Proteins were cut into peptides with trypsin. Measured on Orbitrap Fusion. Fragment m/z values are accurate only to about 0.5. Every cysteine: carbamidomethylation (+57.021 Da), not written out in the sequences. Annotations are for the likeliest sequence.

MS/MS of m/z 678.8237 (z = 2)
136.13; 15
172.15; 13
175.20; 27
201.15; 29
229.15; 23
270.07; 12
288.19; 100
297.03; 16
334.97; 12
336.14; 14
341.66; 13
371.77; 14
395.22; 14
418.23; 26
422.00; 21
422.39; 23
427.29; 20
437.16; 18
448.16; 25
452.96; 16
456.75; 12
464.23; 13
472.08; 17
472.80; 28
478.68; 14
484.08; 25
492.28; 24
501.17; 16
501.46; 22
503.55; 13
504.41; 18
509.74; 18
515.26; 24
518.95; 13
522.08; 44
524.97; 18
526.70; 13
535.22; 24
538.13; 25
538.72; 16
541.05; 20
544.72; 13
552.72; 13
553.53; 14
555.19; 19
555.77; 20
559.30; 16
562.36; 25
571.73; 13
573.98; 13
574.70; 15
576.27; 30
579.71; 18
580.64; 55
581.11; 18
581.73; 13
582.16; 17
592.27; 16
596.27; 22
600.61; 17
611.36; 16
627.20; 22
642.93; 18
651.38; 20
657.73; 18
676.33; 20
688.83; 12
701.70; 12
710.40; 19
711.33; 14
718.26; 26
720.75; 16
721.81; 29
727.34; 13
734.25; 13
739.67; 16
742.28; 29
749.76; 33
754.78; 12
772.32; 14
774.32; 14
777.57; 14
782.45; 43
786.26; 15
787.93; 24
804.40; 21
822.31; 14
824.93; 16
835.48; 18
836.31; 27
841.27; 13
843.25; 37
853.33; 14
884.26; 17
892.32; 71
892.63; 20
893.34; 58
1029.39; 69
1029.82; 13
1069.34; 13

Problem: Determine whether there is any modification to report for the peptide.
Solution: No, none.

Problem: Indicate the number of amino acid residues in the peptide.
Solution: Number of residues: 12.

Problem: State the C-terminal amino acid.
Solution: Arginine (R).

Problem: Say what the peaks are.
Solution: {"y1 +R": 175.20, "y2 +I": 288.19, "y6": 734.25, "y8 +GT": 892.32, "y9 +H": 1029.39, "b2 +DL": 229.15, "b5 +VHG": 522.08, "b10": 1069.34, "y4-17": 501.17, "a2": 201.15, "a4": 437.16}

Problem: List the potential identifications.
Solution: DLVHGTSEDDIR (almost certain)

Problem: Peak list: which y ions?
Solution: y1, y2, y6, y8 and y9.

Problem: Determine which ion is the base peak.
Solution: m/z 288.19 corresponds to y2, i.e. the last 2 residues (IR), charge 1+.